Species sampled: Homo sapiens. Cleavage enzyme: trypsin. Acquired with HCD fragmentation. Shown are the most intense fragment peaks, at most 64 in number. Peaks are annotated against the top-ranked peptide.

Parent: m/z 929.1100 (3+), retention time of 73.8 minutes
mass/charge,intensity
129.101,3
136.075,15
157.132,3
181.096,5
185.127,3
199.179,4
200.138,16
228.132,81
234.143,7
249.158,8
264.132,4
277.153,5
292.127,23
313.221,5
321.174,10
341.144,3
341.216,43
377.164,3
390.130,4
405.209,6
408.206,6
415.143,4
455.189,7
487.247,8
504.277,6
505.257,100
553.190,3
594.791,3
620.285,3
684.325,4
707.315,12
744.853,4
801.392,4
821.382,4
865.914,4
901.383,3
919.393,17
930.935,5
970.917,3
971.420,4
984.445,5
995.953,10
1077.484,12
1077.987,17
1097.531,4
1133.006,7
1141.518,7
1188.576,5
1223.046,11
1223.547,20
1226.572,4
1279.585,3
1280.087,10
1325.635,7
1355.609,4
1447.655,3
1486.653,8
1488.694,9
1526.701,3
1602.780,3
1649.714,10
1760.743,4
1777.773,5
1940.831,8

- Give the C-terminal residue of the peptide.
  K (lysine).

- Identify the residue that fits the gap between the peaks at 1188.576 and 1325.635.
  A gap of 137.059 fits histidine (H), residue mass 137.059.

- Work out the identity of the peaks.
  y1-H2O 129.101 | immonium Y 136.075 | a2 200.138 | b2 228.132 | y2 234.143 | int IY-CO 249.158 | int YQ-CO 264.132 | int IY 277.153 | int YQ 292.127 | a3 313.221 | y3 321.174 | b3 341.216 | int MEE 390.130 | int IYQ 405.209 | y4 408.206 | int PDSD 415.143 | int YQY 455.189 | y5-H2O 487.247 | b4 504.277 | y5 505.257 | int YMEE 553.190 | y11²⁺ 594.791 | y6 620.285 | y7 707.315 | y13²⁺ 744.853 | y14²⁺ 801.392 | y15²⁺ 865.914 | y9-H2O 901.383 | y9 919.393 | y17²⁺ 995.953 | y18²⁺ 1077.484 | y18²⁺+i 1077.987 | y19-NH3²⁺ 1133.006 | y19²⁺ 1141.518 | y11 1188.576 | y20²⁺ 1223.046 | y20²⁺+i 1223.547 | y21²⁺ 1279.585 | y12 1325.635 | y13 1488.694

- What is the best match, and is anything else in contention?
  {"[Carbamyl]-AIIYQYMEEIYHRIPDSDPSSSK": 0.99}

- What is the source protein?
  Squalene synthase (FDFT1, P37268), residues 336 to 358.

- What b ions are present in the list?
  b2, b3 and b4.